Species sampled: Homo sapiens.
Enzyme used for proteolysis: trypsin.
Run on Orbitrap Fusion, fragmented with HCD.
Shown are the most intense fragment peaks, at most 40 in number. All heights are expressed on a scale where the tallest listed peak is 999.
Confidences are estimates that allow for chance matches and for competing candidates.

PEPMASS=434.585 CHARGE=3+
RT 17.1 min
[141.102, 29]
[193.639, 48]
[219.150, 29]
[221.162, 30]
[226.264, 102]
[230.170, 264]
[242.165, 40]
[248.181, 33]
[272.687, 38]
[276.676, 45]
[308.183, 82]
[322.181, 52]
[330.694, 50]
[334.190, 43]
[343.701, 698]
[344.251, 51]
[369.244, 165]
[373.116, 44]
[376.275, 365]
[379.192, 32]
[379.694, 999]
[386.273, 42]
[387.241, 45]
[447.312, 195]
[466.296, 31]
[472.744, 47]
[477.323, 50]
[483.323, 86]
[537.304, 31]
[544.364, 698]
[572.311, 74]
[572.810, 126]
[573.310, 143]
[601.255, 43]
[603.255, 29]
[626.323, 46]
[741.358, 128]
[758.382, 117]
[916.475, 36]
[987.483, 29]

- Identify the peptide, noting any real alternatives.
  (tmt)-RPC(cam)DPAK(tmt)
Confidence: confident

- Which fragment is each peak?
  - y1, 376.28
- y2, 447.31
- y3, 544.36
- y3++, 272.69
- y6, 916.48
- b1, 386.27
- b1++, 193.64
- b2, 483.32
- b2++, 242.17
- b3++, 322.18
- b4, 758.38
- b4++, 379.69
- b2-NH3, 466.30
- b3-NH3, 626.32
- b4-NH3, 741.36
- int(PC(cam)D), 373.12
- intact tag, 230.17

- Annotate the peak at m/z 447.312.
  The peak at m/z 447.312 comes from y2, that is, the last 2 residues (AK), charge 1+.